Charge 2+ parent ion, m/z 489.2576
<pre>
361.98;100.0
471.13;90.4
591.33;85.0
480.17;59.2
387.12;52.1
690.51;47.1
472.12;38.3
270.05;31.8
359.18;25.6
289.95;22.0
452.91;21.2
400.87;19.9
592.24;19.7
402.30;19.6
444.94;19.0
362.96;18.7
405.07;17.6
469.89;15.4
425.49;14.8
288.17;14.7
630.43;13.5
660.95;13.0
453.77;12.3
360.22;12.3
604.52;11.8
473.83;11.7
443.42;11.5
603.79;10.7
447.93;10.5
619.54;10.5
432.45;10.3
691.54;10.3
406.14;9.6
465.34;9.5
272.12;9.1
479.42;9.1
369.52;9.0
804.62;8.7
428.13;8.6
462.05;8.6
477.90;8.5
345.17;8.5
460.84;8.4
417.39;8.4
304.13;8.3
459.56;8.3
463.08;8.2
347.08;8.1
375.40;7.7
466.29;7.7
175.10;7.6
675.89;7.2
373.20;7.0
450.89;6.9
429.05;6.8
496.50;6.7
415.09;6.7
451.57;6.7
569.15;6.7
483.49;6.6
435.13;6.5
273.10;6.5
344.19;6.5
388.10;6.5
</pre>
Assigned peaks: b3-H2O 270.05; b3 288.17; y2 304.13; b4 387.12; y6++ 402.30; y3 405.07; parent-H2O++ 480.17; y4 591.33; y4 isotope 592.24; y5 690.51; y5 isotope 691.54
Call: SSLVWTER (high)
Molecular formula: C43H68N12O14
Explained intensity: 33%
Bond coverage: 5 of 7
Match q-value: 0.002
Measured neutral mass: 976.501 Da

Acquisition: Digested with trypsin. Acquisition instrument: LTQ Orbitrap Elite. Fragment m/z values are accurate only to about 0.5.